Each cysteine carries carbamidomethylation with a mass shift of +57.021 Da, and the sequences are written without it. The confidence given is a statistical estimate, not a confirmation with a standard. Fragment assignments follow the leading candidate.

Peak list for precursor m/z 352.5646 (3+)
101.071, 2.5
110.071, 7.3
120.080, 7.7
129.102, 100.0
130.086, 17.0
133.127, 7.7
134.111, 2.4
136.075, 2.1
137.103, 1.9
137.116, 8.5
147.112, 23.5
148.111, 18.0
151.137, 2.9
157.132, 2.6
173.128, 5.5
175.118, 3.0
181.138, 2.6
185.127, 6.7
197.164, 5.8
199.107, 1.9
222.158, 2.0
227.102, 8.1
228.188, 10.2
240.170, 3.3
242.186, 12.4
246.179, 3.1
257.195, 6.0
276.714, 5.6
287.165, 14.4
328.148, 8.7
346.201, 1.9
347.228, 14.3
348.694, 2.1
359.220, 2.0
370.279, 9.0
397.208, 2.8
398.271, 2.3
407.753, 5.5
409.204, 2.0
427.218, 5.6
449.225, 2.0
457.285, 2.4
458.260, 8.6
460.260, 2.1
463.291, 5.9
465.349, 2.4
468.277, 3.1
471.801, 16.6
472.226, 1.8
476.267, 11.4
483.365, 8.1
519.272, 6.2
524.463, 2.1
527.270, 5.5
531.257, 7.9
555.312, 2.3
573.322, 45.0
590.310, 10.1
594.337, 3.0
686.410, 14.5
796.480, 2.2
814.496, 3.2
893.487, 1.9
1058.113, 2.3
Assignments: 147.112 (y1); 246.179 (y2); 347.228 (y3); 476.267 (y4); 573.322 (y5); 287.165 (y5(2+)); 686.410 (y6); 814.496 (y7); 407.753 (y7(2+)); 471.801 (y8(2+)); 242.186 (b2); 370.279 (b3); 483.365 (b4); 129.102 (y1-18); 130.086 (y1-17); 458.260 (y4-18); 555.312 (y5-18); 463.291 (y8-17(2+)); 465.349 (b4-18); 199.107 (internal PE-28); 227.102 (internal PE); 257.195 (internal KK); 328.148 (internal PET); 427.218 (internal PETV); 468.277 (internal KIPE)
Peptide matches:
1. LKKIPETVK: 0.99
Modifications: none
Precursor mass error: -2.9 ppm
Bond coverage: 8 of 8
Source protein: Exocyst complex component 4 (EXOC4, Q96A65)
Location: 289-297
Taxon: Homo sapiens
Stretches of unproven order: none

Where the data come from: Sampled organism(s): Homo sapiens. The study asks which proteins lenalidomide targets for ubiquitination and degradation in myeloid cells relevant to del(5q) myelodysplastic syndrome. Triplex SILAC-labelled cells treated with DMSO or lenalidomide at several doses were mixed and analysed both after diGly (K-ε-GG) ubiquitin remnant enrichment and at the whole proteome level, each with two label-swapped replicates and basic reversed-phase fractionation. The sample: extract: whole proteome; method: triplex SILAC (light/medium/heavy), basic reversed-phase fractionation, Q Exactive; silac mix: light lenalidomide 1 uM, medium lenalidomide 10 uM, heavy DMSO; fraction: 21. Peptides were generated by digestion with trypsin. Note that fragmentation was by HCD.